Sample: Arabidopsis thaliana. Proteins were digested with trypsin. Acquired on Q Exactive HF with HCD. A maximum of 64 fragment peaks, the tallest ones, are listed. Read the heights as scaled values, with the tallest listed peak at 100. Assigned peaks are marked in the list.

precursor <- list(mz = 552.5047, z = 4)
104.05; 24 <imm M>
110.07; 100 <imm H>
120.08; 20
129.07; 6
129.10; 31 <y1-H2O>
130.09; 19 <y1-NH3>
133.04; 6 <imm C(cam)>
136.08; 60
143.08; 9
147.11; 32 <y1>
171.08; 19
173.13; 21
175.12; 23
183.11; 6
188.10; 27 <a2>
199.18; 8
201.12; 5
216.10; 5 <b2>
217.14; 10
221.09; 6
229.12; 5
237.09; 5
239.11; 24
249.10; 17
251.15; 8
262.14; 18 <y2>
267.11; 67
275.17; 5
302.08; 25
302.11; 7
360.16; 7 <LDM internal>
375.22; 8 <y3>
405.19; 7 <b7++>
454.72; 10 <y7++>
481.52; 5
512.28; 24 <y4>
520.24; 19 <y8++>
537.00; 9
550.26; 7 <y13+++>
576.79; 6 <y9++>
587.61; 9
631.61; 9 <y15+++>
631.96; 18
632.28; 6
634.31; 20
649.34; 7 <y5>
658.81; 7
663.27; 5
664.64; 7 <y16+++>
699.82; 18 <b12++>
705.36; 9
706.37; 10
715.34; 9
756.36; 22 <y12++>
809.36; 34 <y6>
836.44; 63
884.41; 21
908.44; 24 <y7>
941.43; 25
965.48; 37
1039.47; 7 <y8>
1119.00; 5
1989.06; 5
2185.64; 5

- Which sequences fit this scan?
    NTVDEHLDMLMVC[+57.0215]HHLDK (0.99)

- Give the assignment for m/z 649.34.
  The identity of the m/z 649.34 peak is y5: the last 5 residues (HHLDK), charge 1+.